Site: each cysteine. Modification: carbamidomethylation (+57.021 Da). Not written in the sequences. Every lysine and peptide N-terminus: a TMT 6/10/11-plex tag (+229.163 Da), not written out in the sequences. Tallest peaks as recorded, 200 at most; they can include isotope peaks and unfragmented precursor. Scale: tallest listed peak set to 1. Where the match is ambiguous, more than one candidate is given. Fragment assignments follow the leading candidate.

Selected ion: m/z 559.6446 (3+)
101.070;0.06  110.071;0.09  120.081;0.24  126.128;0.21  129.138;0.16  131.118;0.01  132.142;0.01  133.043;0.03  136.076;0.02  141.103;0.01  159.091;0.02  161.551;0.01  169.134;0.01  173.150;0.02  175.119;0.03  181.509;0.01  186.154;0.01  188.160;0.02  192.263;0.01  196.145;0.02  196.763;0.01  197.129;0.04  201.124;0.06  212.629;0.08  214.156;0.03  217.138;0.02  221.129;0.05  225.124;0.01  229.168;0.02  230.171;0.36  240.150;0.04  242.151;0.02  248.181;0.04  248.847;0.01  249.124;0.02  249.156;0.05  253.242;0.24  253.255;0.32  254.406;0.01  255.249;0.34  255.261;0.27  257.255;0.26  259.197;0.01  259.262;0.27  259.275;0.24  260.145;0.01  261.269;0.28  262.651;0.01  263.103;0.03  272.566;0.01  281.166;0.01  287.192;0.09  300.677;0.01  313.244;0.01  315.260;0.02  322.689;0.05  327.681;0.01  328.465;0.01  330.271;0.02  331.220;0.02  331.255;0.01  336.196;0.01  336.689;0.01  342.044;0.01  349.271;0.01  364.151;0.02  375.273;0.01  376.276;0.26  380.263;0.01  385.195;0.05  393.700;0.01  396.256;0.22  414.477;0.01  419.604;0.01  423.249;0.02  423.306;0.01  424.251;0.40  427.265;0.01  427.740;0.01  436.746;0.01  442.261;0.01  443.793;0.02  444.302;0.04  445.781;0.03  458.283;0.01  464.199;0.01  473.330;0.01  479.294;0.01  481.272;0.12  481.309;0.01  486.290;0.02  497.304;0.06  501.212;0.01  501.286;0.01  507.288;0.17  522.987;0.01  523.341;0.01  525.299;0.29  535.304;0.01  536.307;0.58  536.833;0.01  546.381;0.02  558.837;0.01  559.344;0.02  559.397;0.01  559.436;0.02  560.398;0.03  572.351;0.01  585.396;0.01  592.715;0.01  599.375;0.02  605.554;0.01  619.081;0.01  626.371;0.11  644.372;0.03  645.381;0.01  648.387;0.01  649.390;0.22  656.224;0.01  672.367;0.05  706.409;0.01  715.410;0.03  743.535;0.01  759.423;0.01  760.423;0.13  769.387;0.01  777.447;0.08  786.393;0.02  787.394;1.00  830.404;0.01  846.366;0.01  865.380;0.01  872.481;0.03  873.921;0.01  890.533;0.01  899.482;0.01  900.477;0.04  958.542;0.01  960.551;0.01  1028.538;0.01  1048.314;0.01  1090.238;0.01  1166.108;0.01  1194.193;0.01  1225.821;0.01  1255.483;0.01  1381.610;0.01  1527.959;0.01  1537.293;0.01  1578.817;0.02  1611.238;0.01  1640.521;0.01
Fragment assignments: 376.276 y1, 536.307 y2, 649.390 y3, 777.447 y4, 890.533 y5, 287.192 b1, 424.251 b2, 212.629 b2++, 525.299 b3, 672.367 b4, 336.689 b4++, 787.394 b5, 900.477 b6, 1028.538 b7, 260.145 y2-NH3++, 760.423 y4-NH3, 507.288 b3-H2O, 327.681 b4-H2O++, 769.387 b5-H2O, 385.195 b5-H2O++, 259.197 a1, 396.256 a2, 497.304 a3, 644.372 a4, 872.481 a6, 214.156 int LQ-CO, 221.129 int TF-CO, 242.151 int LQ, 249.124 int TF, 263.103 int FD, 364.151 int TFD, 501.212 int HTFD, 101.070 imm Q, 110.071 imm H, 120.081 imm F, 133.043 imm C(cam), 230.171 intact tag, 126.128 tag reporter, 129.138 tag reporter, 645.381 a4 isotope
Proposed sequence: GHTFDLQICK
Est. probability: 0.99
Modified residues: only the fixed ones
Calculated mass: 1675.9122 Da
Intensity explained: 56%
Backbone bonds with an ion: 9 of 9
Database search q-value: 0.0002
Species: Mytilus galloprovincialis
Measured neutral mass: 1675.912 Da
Residues the ladder does not order: none

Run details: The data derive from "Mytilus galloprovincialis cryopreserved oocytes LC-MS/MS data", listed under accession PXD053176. Sampled organism(s): Mytilus galloprovincialis. Conditions of this sample: material: oocytes; multiplexed conditions: seawater control, DMSO 1.5 M, ethylene glycol 1.5 M, each cryoprotectant with flash freezing or monitored slow freezing; fraction: 6. The digestion used trypsin. The peptides were measured on LTQ Orbitrap Elite.